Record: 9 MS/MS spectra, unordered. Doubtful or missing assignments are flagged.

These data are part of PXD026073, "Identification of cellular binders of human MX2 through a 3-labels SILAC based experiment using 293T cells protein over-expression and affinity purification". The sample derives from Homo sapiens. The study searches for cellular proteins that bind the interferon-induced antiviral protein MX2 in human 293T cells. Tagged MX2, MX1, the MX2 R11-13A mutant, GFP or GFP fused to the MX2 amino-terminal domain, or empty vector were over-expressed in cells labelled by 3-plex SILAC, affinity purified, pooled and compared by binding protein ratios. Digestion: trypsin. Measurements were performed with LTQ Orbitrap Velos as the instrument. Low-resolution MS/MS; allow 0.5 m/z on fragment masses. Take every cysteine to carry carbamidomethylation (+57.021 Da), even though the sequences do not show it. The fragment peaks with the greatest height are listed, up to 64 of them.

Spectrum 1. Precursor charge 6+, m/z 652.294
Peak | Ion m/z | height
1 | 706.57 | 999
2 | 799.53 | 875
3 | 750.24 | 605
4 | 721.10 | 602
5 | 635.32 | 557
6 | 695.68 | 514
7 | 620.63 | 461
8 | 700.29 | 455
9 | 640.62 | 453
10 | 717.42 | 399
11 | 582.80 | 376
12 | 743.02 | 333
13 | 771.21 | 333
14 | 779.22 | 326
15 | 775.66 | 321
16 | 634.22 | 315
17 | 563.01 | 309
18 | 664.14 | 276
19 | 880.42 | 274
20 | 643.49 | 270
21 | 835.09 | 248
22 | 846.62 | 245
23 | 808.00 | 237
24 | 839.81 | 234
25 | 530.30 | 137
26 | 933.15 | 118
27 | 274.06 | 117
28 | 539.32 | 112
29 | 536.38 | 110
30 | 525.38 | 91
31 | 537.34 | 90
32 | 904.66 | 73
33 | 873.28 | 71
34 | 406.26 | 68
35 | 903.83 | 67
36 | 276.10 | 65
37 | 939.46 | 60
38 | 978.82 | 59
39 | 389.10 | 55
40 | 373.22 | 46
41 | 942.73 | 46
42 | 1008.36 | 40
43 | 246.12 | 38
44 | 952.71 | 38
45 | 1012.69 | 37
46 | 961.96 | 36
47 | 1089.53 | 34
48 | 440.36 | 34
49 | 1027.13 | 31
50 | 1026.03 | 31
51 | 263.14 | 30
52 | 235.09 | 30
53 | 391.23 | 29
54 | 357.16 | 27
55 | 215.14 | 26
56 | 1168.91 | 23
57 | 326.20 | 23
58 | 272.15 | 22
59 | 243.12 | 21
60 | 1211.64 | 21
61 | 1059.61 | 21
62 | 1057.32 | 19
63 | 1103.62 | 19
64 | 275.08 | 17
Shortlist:
- SWDFGAFQSSSATDSSMEEIFQHLMAYHQEASKR	99%
Modified residues: none
Formula: C170H246N46O57S2
Cleavages seen: 13 of 33
Protein: Interferon-induced GTP-binding protein Mx1 (MX1, P20591)
Fragment ions:
1089.53 y9
706.57 y17+++
750.24 y18+++
779.22 y19+++
846.62 y21+++
880.42 y22+++
933.15 y24+++
274.06 b2
389.10 b3
536.38 b4
664.14 b6
939.46 b8
1026.03 b19++
373.22 y3-NH3
1008.36 b9-H2O
246.12 a2

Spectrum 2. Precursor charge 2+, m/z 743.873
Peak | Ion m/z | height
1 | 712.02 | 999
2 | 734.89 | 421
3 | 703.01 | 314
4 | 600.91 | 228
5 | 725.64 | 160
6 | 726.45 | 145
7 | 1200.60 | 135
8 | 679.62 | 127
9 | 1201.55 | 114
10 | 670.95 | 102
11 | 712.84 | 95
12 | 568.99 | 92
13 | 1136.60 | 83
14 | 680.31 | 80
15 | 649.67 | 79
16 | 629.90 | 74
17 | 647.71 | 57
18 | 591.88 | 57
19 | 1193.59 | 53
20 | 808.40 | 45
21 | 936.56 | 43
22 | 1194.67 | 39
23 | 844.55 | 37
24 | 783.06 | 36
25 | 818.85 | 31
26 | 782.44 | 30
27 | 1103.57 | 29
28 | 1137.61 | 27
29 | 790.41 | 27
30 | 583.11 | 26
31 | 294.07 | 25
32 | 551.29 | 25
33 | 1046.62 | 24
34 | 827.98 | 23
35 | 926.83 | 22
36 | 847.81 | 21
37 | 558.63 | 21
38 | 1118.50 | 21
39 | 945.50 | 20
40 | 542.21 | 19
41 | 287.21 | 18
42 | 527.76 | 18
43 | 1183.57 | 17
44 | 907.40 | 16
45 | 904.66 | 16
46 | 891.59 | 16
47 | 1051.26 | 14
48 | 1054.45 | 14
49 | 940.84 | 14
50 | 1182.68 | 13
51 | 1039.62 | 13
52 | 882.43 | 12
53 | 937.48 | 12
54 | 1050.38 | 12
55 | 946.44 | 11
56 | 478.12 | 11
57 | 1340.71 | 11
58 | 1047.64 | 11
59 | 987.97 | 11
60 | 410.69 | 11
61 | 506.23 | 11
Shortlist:
- ASKPGTHEKQEM[Oxidation]K	99%
Modified residues: oxidation on M12
Formula: C61H103N19O22S
Cleavages seen: 5 of 12
Protein: PHD finger protein 3 (PHF3, Q92576)
Fragment ions:
294.07 y2
551.29 y4
1103.57 y9
1200.60 y10
600.91 y10++
287.21 b3
936.56 b9
1193.59 b11
670.95 b12++
591.88 y10-H2O++
734.89 precursor-H2O++
937.48 b9 13C
1194.67 b11 13C
1201.55 y10 13C

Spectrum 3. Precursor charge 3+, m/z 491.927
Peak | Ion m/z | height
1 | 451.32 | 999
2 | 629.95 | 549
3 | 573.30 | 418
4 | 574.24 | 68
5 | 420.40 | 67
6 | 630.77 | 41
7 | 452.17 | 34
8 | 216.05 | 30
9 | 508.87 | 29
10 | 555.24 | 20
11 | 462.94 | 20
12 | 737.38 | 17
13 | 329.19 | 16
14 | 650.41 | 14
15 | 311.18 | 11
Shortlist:
- SKIEDIRAEQER	90%
Modified residues: none
Formula: C60H104N20O23
Cleavages seen: 4 of 11
Protein: Interferon-induced GTP-binding protein Mx1 (MX1, P20591)
Fragment ions:
451.32 y7++
508.87 y8++
629.95 y10++
420.40 y10+++
216.05 b2
329.19 b3
555.24 b5-H2O
573.30 b5 or y9++

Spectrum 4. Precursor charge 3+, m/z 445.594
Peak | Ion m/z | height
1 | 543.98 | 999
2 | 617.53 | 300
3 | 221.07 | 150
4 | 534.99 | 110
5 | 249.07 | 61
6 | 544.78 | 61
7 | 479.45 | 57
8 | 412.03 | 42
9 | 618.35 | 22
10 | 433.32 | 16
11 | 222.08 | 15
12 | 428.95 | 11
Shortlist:
- TFETIVKQQIK	90%
Modified residues: none
Formula: C61H103N15O18
Cleavages seen: 2 of 10
Protein: Interferon-induced GTP-binding protein Mx1 (MX1, P20591)
Fragment ions:
543.98 y9++
617.53 y10++
412.03 y10+++
249.07 b2
534.99 y9-H2O++
221.07 a2

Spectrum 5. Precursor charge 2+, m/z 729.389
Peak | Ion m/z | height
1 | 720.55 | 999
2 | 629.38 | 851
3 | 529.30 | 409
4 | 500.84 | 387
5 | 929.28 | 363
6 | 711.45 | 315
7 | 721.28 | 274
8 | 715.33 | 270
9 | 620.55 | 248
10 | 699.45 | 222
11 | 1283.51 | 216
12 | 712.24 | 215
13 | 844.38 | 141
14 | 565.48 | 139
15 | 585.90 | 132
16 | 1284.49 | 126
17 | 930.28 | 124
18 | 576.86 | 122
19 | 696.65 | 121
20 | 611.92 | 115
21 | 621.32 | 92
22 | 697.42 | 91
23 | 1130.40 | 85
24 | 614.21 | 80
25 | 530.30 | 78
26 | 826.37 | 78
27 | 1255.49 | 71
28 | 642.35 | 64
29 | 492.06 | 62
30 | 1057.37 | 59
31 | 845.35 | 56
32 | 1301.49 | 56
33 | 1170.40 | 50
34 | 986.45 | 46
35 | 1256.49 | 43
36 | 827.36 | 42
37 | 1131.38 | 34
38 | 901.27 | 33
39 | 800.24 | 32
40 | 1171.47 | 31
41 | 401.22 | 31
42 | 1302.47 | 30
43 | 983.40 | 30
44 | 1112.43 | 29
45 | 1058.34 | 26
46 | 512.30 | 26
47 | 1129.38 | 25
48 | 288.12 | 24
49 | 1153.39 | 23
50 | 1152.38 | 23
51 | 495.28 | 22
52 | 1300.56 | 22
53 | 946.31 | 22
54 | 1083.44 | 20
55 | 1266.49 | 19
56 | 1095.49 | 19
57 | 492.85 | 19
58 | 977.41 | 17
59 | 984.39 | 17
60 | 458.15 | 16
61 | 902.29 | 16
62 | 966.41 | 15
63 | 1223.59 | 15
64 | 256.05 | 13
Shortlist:
- AEQEREGEKLIR	99%
Modified residues: none
Formula: C60H104N20O22
Cleavages seen: 10 of 11
Protein: Interferon-induced GTP-binding protein Mx1 (MX1, P20591)
Fragment ions:
288.12 y2
401.22 y3
529.30 y4
715.33 y6
844.38 y7
500.84 y8++
565.48 y9++
629.38 y10++
458.15 b4
614.21 b5
800.24 b7
929.28 b8
1057.37 b9
1170.40 b10
585.90 b10++
1283.51 b11
512.30 y4-NH3
826.37 y7-H2O
983.40 y8-NH3
1112.43 y9-NH3
1152.38 b10-H2O
1153.39 b10-NH3
576.86 b10-H2O++
1266.49 b11-NH3
901.27 a8
1255.49 a11
720.55 precursor-H2O++
721.28 precursor-NH3++
530.30 y4 13C
845.35 y7 13C
930.28 b8 13C
984.39 y8-NH3 13C
1058.34 b9 13C
1171.47 b10 13C
1284.49 b11 13C

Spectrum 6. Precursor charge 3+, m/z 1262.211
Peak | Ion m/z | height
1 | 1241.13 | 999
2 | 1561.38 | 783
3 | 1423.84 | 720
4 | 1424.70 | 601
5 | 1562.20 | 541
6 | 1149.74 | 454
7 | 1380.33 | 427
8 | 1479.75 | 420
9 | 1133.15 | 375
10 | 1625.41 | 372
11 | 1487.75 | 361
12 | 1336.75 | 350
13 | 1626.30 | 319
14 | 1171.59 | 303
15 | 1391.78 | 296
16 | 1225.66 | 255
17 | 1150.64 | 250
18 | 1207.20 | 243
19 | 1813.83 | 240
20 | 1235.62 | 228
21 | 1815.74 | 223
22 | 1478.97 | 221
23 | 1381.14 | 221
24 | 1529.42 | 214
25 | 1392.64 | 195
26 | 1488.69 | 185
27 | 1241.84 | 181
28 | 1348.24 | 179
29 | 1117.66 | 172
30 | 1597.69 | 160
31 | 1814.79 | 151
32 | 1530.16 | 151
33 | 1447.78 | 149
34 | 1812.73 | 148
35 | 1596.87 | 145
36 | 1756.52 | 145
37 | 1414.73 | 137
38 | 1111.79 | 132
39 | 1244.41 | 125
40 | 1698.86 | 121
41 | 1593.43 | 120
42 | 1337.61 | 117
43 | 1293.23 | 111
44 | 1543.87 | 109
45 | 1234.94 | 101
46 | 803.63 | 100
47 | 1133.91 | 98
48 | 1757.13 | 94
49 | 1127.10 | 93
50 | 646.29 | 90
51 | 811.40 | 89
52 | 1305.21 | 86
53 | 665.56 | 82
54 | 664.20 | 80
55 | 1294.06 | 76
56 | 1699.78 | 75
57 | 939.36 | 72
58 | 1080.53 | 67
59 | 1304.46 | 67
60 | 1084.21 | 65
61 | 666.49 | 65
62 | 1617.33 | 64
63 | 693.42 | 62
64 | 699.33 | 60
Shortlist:
- SWDFGAFQSSSATDSSM[Oxidation]EEIFQHLM[Oxidation]AYHQEASK	98%
Modified residues: oxidation on M17 and oxidation on M25
Formula: C164H234N42O58S2
Cleavages seen: 15 of 32
Protein: Interferon-induced GTP-binding protein Mx1 (MX1, P20591)
Fragment ions:
699.33 y6
1080.53 y9
803.63 y13++
1149.74 y19++
1207.20 y20++
1293.23 y22++
1336.75 y23++
1380.33 y24++
1423.84 y25++
1561.38 y27++
1596.87 y28++
1625.41 y29++
1084.21 y29+++
1698.86 y30++
1133.15 y30+++
1756.52 y31++
1171.59 y31+++
664.20 b6
811.40 b7
939.36 b8
1543.87 b27++
1414.73 y25-H2O++
646.29 b6-H2O
1487.75 y26++ or b14

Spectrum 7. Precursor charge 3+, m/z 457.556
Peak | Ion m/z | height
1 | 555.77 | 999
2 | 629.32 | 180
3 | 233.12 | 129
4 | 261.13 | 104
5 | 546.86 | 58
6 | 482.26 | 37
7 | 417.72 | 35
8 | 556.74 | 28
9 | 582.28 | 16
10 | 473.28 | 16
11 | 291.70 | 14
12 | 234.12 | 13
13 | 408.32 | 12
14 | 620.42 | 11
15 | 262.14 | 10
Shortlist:
- LFFENPYNGGGR	90%
Modified residues: none
Formula: C63H87N17O18
Cleavages seen: 4 of 11
Protein: Protein mono-ADP-ribosyltransferase PARP14 (PARP14, Q460N5)
Fragment ions:
417.72 y8++
482.26 y9++
555.77 y10++
629.32 y11++
261.13 b2
546.86 y10-H2O++
233.12 a2

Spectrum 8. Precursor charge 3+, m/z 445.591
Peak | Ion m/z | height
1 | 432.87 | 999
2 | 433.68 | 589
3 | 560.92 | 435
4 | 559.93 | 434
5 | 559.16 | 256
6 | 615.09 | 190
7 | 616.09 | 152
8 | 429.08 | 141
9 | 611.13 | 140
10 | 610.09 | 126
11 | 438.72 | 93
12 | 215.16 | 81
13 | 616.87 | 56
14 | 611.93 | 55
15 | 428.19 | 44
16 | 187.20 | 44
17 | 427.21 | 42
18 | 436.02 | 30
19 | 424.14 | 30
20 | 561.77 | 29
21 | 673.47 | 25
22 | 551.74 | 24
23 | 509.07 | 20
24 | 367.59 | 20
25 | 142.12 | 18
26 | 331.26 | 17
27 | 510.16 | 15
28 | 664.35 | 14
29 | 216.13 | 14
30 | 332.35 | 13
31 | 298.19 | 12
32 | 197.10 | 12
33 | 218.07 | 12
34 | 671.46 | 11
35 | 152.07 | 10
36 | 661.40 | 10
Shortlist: not identified

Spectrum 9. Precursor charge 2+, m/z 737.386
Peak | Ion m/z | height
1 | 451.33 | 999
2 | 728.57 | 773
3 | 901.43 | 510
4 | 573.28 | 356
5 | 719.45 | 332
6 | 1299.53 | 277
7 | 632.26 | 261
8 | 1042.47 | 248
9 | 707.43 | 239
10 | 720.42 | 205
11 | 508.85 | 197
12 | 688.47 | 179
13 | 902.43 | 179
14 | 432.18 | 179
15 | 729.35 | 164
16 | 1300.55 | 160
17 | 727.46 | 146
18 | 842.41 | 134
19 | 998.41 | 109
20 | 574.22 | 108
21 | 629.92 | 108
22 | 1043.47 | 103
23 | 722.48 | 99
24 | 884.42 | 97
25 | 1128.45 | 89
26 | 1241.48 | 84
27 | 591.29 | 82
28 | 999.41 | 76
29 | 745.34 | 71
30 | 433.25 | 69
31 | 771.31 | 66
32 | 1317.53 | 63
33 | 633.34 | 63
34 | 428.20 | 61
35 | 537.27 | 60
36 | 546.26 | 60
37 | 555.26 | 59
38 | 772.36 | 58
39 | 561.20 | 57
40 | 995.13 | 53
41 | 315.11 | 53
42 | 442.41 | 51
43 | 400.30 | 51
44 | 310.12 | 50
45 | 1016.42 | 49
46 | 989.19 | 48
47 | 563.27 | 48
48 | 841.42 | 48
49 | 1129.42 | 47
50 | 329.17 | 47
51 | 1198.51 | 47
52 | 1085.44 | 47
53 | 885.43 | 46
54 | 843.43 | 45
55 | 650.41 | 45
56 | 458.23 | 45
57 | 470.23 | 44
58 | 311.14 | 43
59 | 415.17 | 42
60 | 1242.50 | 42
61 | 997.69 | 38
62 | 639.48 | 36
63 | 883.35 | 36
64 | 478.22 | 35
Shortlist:
- SKIEDIRAEQER	99%
Modified residues: none
Formula: C60H104N20O23
Cleavages seen: 8 of 11
Protein: Interferon-induced GTP-binding protein Mx1 (MX1, P20591)
Fragment ions:
432.18 y3
561.20 y4
632.26 y5
901.43 y7
451.33 y7++
1016.42 y8
508.85 y8++
629.92 y10++
329.17 b3
458.23 b4
573.28 b5
842.41 b7
1042.47 b9
1299.53 b11
415.17 y3-NH3
771.31 y6-NH3
883.35 y7-H2O
884.42 y7-NH3
998.41 y8-H2O
1128.45 y9-NH3
1241.48 y10-NH3
555.26 b5-H2O
728.57 precursor-H2O++
433.25 y3 13C
574.22 b5 13C
633.34 y5 13C
843.43 b7 13C
902.43 y7 13C
1043.47 b9 13C
1129.42 y9-NH3 13C
1242.50 y10-NH3 13C
1300.55 b11 13C